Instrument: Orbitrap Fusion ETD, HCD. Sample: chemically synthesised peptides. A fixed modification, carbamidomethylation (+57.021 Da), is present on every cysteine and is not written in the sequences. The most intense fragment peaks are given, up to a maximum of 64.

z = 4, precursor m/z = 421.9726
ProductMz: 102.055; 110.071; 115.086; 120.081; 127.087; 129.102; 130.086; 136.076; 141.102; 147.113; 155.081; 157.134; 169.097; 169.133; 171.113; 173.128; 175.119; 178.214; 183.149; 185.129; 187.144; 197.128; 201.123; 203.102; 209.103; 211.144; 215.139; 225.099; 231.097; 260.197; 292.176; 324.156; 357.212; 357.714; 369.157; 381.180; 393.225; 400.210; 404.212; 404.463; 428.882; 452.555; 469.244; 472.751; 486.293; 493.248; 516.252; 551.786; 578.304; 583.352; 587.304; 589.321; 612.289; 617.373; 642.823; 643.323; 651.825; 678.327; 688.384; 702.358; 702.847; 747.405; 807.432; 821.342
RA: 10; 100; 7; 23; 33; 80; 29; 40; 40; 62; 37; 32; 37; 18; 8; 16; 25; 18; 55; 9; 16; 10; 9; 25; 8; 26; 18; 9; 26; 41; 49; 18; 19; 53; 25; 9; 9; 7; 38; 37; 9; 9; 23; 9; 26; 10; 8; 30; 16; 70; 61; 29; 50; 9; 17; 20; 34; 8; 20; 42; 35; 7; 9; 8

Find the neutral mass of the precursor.
Neutral mass = 4 × (m/z − 1.00728) = 1683.861 Da.

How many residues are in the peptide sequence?
16 amino acid residues.

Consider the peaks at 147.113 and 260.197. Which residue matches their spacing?
A gap of 113.084 fits leucine or isoleucine (L/I), residue mass 113.084.

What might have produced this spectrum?
1. APLTEASAHSHPPEIK (secure)

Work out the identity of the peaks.
- y1+, 147.113
- y2+, 260.197
- y4+, 486.293
- y5++, 292.176
- y7+, 807.432
- y8++, 472.751
- y11++, 587.304
- y12++, 651.825
- y15++++, 404.212
- b2+, 169.097
- y1-H2O+, 129.102
- y1-NH3+, 130.086
- y11-H2O++, 578.304
- y12-H2O++, 642.823
- a2+, 141.102
- internal PL-CO, 183.149
- internal LT-CO, 187.144
- internal LT-H2O, 197.128
- internal TE-CO, 203.102
- internal AH, 209.103
- internal PL, 211.144
- internal LT, 215.139
- internal HS, 225.099
- internal TE, 231.097
- internal PPE, 324.156
- imm(E), 102.055
- imm(H), 110.071
- y15++++ M+1, 404.463
- y12-H2O++ M+1, 643.323